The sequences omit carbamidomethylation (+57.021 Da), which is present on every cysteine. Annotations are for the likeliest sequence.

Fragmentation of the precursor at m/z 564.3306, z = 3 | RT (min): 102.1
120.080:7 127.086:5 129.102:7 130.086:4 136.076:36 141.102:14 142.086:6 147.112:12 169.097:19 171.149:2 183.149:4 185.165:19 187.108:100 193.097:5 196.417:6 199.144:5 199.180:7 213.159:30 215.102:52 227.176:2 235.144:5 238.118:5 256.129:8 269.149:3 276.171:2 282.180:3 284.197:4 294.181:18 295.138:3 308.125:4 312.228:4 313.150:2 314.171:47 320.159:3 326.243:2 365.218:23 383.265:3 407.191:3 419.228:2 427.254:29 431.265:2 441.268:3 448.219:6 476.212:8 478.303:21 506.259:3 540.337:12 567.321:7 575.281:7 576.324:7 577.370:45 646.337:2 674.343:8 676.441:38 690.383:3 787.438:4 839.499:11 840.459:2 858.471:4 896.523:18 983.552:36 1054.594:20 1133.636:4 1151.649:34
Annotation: y1 = 147.112 | y2 = 294.181 | y3 = 365.218 | y4 = 478.303 | y5 = 577.370 | y6 = 676.441 | y7 = 839.499 | y8 = 896.523 | y9 = 983.552 | y10 = 1054.594 | y11 = 1151.649 | y11^2 = 576.324 | b2 = 215.102 | b3 = 314.171 | b4 = 427.254 | b5 = 540.337 | y1-18 = 129.102 | y1-17 = 130.086 | y2-18 = 276.171 | y11-18 = 1133.636 | y11-18^2 = 567.321 | a2 = 187.108 | PA-28 internal = 141.102 | PA internal = 169.097 | VV-28 internal = 171.149 | VL-28 internal = 185.165 | VV internal = 199.144 | LL-28 internal = 199.180 | VL internal = 213.159 | LL internal = 227.176 | PAS-18 internal = 238.118 | PAS internal = 256.129 | LPA internal = 282.180 | VIA internal = 284.197 | SGY internal = 308.125 | VVL internal = 312.228 | PASG internal = 313.150 | GYV internal = 320.159 | VLL internal = 326.243 | VVIA internal = 383.265 | SGYV internal = 407.191 | GYVV internal = 419.228 | VIAF internal = 431.265 | PASGY internal = 476.212 | PASGYV internal = 575.281 | imm F = 120.080 | imm Y = 136.076
ID: DVVLLPASGYVVIAFK (near certain)
Molecular formula: C82H131N17O21
Theoretical neutral mass: 1689.9705 Da
Share of listed intensity explained: 91%
Backbone bonds with an ion: 14 of 15
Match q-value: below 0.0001
Source protein: Multicopper oxidase (SMACR_03042, A0A8S8ZTW7)

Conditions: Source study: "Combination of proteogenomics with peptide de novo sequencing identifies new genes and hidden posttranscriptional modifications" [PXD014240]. The biological source of the sample is Sordaria macrospora. Recorded for this sample: strain: R19027 (wild type); genotype: wild type; genome: PRJNA391581; material: mycelium; time: 7 days; medium: BMM liquid medium; method: trypsin digestion, pH 8. Protein digestion was performed with trypsin.